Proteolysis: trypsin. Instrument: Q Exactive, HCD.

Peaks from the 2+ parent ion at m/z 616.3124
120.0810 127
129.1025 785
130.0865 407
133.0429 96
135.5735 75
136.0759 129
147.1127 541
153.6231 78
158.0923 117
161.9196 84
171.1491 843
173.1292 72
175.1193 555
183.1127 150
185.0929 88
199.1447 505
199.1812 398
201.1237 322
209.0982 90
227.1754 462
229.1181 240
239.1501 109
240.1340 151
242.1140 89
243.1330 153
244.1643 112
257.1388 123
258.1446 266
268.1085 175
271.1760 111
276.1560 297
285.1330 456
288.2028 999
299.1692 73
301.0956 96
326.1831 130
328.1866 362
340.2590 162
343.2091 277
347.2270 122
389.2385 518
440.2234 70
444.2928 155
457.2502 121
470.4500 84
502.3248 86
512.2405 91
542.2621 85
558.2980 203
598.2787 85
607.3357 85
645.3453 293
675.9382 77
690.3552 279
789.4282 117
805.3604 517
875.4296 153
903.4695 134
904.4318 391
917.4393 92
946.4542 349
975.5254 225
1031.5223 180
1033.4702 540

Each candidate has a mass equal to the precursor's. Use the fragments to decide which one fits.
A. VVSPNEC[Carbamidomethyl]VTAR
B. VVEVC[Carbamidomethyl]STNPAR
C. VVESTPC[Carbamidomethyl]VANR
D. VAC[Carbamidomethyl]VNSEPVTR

(B)
b and y ions with a match: 4 for A, 9 for B, 5 for C and 1 for D.

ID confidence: high
Peak assignments: 133.04 [imm. C(cam)], 158.09 [y1-NH3], 171.15 [a2], 175.12 [y1], 199.14 [b2], 326.18 [y3-NH3], 328.19 [b3], 343.21 [y3], 440.22 [y4-NH3], 457.25 [y4], 558.30 [y5], 805.36 [y7], 904.43 [y8], 1033.47 [y9]